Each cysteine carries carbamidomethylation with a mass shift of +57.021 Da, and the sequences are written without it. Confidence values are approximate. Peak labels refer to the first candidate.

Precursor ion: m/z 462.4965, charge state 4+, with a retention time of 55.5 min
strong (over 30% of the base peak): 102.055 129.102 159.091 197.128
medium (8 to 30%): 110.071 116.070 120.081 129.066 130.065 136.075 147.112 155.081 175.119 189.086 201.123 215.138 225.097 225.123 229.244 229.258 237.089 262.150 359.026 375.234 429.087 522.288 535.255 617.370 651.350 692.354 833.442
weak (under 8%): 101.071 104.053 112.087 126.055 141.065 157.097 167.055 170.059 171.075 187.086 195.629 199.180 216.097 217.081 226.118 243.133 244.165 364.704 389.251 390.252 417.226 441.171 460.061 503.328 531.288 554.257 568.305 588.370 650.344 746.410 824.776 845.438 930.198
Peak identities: 175.12: y1; 262.15: y2; 375.23: y3; 503.33: y4; 617.37: y5; 746.41: y6; 833.44: y7; 417.23: y7++; 243.13: b2; 364.70: y6-H2O++; 225.12: b2-H2O; 102.06: a1; 215.14: a2; 112.09: Imm-R-NH3; 159.09: Imm-W
Assignment: ELELKNTWSENKLSR, confident, 99%
PTMs: none | Mass error: -0.9 ppm | Intensity explained: 32% | Backbone bonds with an ion: 8 of 14 | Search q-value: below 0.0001 | Protein match: Proline-rich protein PRCC (PRCC, Q92733) | Protein positions: 468-482 | Order not fixed by the main ion series: E1-L2, E3-W8

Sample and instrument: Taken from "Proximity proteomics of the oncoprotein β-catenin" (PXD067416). Sample species: Homo sapiens. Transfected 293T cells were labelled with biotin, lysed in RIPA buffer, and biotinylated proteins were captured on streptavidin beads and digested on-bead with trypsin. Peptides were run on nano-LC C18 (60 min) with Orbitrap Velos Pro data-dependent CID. Recorded for this sample: strain: HEK293T; material: cells, streptavidin pull-down of biotinylated proteins; treatment: biotin; dose: 500 µM biotin; time: 3 h biotin labelling; medium: DMEM with 10% fetal bovine serum. For digestion, trypsin was used. Fragmentation: HCD; instrument: LTQ Orbitrap Velos.